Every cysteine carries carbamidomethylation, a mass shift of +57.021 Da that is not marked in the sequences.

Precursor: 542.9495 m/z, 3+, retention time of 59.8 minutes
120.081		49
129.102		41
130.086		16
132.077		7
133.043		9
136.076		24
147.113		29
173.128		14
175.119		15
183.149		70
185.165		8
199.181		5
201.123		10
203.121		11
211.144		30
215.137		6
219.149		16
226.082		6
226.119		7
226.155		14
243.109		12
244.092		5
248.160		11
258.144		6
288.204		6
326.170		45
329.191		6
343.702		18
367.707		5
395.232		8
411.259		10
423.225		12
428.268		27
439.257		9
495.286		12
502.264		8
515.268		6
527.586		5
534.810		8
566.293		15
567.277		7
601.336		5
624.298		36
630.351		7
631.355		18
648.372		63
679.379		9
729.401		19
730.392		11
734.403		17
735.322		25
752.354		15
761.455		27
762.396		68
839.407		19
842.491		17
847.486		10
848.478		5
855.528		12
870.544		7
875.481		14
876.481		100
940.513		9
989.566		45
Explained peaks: 147.11 [y1 +K]; 248.16 [y2 +T]; 395.23 [y3 +F]; 567.28 [y5 +GD]; 624.30 [y6 +G]; 752.35 [y7 +Q]; 631.36 [b5]; 762.40 [b6 +M]; 875.48 [b7 +I]; 129.10 [y1-H2O]; 130.09 [y1-NH3]; 185.17 [a2]; 734.40 [a6]; 847.49 [a7]; 120.08 [immonium F]
Likeliest peptide: VIRDFMIQGGDFTK
Conf.: very strong, 99%
Error: +1.9 ppm | Backbone bonds with an ion: 8 of 13 | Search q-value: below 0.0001 | Source protein: Peptidyl-prolyl cis-trans isomerase (A0A7M7GIP1) | Residues: 84-97 | Organism: Nasonia vitripennis | Measured neutral mass: 1625.827 Da | Residues whose order the peaks leave open: V1-F5, G10-D11
Further peaks fit a co-eluting peptide: NQITLWGPR (2+), giving 175.12 [y1]; 243.11 [b2]; 329.19 [y3]; 515.27 [y4]; 729.40 [y6]; 842.49 [y7]

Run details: Material from Nasonia vitripennis was analysed. Enzyme: trypsin. Which instrument? Q Exactive HF.